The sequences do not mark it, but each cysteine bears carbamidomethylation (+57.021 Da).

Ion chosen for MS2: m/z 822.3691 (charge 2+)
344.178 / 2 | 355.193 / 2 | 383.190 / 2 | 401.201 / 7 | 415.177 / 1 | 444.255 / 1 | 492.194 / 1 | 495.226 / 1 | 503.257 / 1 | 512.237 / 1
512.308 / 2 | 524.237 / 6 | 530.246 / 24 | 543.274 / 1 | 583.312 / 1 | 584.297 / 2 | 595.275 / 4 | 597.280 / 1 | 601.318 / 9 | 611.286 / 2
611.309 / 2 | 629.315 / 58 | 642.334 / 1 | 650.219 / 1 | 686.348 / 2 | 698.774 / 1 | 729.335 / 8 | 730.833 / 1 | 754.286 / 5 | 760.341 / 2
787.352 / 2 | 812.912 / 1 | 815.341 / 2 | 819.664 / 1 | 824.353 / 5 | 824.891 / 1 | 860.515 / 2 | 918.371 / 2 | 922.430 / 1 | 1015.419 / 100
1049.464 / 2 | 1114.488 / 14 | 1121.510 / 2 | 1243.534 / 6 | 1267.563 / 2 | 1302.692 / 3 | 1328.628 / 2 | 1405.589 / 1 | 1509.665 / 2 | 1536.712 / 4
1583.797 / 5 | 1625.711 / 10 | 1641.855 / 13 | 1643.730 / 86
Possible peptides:
* ADK(hib)EVPCYAFDDK - 90%
PTMs: hydroxyisobutyrylation on K3 | Chemical formula: C72H106N16O26S | Precursor mass error: +3.1 ppm | Bonds covered: 8 of 12 | Protein match: Cation-independent mannose-6-phosphate receptor (Igf2r, Q07113) | Position in protein: 163-175 | Observed mass: 1642.724 Da
What each peak is:
524.237  y4
595.275  y5
918.371  y7
1015.419  y8
1114.488  y9
1243.534  y10
729.335  y11++
401.201  b3
530.246  b4
629.315  b5
1049.464  b8
1267.563  b10
383.190  b3-H2O
512.237  b4-H2O
611.309  b5-H2O
601.318  a5
1643.730  p
492.194  int PCYA
754.286  int PCYAFD

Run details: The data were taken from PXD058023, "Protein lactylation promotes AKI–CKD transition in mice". This sample is of Mus musculus origin. Enzyme used for proteolysis: trypsin. Instrument for these spectra: timsTOF Pro. Multiply charged fragments may be listed at their singly charged m/z, since the data were charge-deconvoluted.